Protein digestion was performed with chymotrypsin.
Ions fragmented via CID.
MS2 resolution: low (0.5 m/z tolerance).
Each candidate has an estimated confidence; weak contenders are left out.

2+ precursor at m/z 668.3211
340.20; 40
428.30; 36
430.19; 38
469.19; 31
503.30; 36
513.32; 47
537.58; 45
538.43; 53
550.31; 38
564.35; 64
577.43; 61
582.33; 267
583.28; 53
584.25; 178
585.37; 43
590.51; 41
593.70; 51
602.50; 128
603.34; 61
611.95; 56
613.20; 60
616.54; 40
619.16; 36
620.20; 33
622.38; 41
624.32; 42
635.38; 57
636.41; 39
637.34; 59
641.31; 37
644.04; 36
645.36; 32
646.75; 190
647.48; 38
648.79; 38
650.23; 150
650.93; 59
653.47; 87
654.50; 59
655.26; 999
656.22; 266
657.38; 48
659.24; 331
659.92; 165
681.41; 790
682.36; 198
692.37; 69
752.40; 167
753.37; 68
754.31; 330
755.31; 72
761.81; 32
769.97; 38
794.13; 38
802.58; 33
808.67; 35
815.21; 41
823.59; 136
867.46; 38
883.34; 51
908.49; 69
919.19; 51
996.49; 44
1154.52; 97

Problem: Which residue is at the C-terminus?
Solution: Tyrosine [Y].

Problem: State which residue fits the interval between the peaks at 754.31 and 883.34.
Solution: The gap is 129.03, which matches glutamate (E), residue mass 129.04.

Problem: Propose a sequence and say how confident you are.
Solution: IEPLEVADEGTY
Match confidence: 0.99

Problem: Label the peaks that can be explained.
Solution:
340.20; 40 [?]
428.30; 36 [?]
430.19; 38 [?]
469.19; 31 [y4]
503.30; 36 [?]
513.32; 47 [?]
537.58; 45 [?]
538.43; 53 [?]
550.31; 38 [?]
564.35; 64 [b5-H2O]
577.43; 61 [?]
582.33; 267 [b5]
583.28; 53 [b5 M+1]
584.25; 178 [y5]
585.37; 43 [y5 M+1]
590.51; 41 [?]
593.70; 51 [?]
602.50; 128 [?]
603.34; 61 [?]
611.95; 56 [?]
613.20; 60 [?]
616.54; 40 [?]
619.16; 36 [?]
620.20; 33 [?]
622.38; 41 [?]
624.32; 42 [?]
635.38; 57 [?]
636.41; 39 [?]
637.34; 59 [y6-H2O]
641.31; 37 [?]
644.04; 36 [?]
645.36; 32 [?]
646.75; 190 [?]
647.48; 38 [?]
648.79; 38 [?]
650.23; 150 [?]
650.93; 59 [?]
653.47; 87 [a6]
654.50; 59 [?]
655.26; 999 [y6]
656.22; 266 [y6 M+1]
657.38; 48 [?]
659.24; 331 [parent-H2O 2+]
659.92; 165 [?]
681.41; 790 [b6]
682.36; 198 [b6 M+1]
692.37; 69 [?]
752.40; 167 [b7]
753.37; 68 [b7 M+1]
754.31; 330 [y7]
755.31; 72 [y7 M+1]
761.81; 32 [?]
769.97; 38 [?]
794.13; 38 [?]
802.58; 33 [?]
808.67; 35 [?]
815.21; 41 [?]
823.59; 136 [?]
867.46; 38 [b8]
883.34; 51 [y8]
908.49; 69 [?]
919.19; 51 [?]
996.49; 44 [?]
1154.52; 97 [b11]

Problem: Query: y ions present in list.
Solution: y4, y5, y6, y7 and y8.